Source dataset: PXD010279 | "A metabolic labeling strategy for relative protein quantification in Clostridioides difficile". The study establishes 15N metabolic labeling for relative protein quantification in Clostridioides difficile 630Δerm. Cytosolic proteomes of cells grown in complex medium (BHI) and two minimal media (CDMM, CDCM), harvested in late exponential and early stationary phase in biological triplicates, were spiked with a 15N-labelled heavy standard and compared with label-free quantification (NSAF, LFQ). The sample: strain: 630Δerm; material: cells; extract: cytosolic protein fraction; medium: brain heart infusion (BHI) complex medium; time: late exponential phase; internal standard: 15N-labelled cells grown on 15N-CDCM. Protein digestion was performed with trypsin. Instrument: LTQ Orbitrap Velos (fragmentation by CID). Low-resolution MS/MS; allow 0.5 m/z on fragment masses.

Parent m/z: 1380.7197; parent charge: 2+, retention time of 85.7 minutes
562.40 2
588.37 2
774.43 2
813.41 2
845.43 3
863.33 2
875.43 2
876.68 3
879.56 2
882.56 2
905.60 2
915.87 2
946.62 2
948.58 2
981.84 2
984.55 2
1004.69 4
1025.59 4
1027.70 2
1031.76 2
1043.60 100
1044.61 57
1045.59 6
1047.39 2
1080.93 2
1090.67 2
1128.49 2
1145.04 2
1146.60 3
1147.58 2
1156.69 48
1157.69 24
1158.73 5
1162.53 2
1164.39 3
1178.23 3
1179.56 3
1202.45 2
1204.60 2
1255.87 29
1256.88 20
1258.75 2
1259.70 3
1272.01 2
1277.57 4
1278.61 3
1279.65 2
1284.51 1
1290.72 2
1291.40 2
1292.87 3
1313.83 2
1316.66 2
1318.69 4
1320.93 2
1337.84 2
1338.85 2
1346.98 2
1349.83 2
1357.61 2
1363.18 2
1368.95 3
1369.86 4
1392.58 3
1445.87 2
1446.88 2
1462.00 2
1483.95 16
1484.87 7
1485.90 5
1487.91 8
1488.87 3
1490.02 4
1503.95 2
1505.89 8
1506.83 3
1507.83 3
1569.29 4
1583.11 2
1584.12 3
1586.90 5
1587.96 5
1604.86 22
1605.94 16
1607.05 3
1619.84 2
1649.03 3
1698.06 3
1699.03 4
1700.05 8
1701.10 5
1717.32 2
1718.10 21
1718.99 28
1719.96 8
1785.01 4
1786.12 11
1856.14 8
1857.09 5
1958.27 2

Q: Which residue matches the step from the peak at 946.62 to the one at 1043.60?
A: The distance between the peaks is 96.98, which fits the residue mass of proline (P), 97.05.

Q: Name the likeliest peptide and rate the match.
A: ISLEEFWASDVDIVIPAALENSITK
Certainty: high, 99%
Could also be: none

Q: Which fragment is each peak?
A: 562.40 = y5; 946.62 = y9; 1043.60 = y10; 1156.69 = y11; 1255.87 = y12; 1368.95 = y13; 1483.95 = y14; 1583.11 = y15; 1698.06 = y16; 1785.01 = y17; 1856.14 = y18; 905.60 = b7; 1277.57 = b11; 1505.89 = b13; 1604.86 = b14; 1718.10 = b15; 1025.59 = y10-18; 1259.70 = b11-18; 1487.91 = b13-18; 1586.90 = b14-18; 1700.05 = b15-18; 948.58 = a8; 1044.61 = y10 isotope; 1157.69 = y11 isotope; 1256.88 = y12 isotope; 1278.61 = b11 isotope; 1484.87 = y14 isotope; 1488.87 = b13-18 isotope; 1506.83 = b13 isotope; 1587.96 = b14-18 isotope; 1605.94 = b14 isotope; 1701.10 = b15-18 isotope; 1857.09 = y18 isotope

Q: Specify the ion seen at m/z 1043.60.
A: m/z 1043.60: y10, the last 10 residues (PAALENSITK), charge 1+.